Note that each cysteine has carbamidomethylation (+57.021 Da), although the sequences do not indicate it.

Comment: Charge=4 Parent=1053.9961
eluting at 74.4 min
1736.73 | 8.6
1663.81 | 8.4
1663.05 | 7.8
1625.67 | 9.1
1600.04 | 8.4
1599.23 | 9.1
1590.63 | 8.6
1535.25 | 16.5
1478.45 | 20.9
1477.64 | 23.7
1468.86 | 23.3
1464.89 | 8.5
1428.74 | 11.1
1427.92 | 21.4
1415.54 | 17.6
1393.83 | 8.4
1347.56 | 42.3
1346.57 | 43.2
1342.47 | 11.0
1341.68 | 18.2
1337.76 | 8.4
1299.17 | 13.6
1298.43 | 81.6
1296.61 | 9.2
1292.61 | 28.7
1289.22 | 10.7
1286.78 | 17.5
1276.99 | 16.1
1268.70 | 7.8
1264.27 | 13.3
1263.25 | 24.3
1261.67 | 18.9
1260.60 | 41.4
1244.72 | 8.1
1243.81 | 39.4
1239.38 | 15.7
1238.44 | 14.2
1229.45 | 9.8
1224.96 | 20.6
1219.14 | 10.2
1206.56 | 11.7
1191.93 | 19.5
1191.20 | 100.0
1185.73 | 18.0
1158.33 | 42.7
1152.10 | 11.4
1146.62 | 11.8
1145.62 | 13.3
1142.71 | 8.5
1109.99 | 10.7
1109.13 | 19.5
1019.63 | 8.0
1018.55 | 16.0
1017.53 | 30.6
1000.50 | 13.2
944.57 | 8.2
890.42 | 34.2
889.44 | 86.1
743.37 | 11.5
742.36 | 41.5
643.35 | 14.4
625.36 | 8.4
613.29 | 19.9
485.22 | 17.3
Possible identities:
- LTIVDTPGFGDAVNNFECWKPITDYVDQQFEQYFR [0.99]
Modifications: only the fixed ones
Intensity explained: 51%
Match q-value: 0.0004
Precursor neutral mass: 4211.955 Da
Order taken from the database: L1-V4, D5-T6, P7-F9, G10-V13, N14-F16, E17-I22, T23-D24, Y33-R35
What each peak is: 1191.20 -> y29+++ | 889.44 -> y6 | 1346.57 -> b24++ | 742.36 -> y5 | 1260.60 -> y9 | 890.42 -> y6 iso1 | 1017.53 -> y7 | 1263.25 -> y31+++ | 1477.64 -> b26++ | 1427.92 -> b25++ | 613.29 -> y4 | 1261.67 -> y9 iso1 | 1286.78 -> b13 | 485.22 -> y3 | 1276.99 -> y19++ | 1018.55 -> y7 iso1 | 643.35 -> b6 | 1238.44 -> b22++ | 1145.62 -> y8 | 1000.50 -> y7-NH3 | 1146.62 -> y8 iso1 | 743.37 -> y5 iso1 | 1599.23 -> b28++ | 625.36 -> b6-H2O | 944.57 -> b9 | 1268.70 -> b13-H2O | 1663.05 -> b29++

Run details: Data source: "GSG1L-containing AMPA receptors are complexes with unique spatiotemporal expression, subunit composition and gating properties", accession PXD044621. The sample was obtained from Rattus norvegicus. Cleavage enzyme: trypsin. Data acquired on LTQ Orbitrap Elite. Fragment tolerance: 0.5 m/z.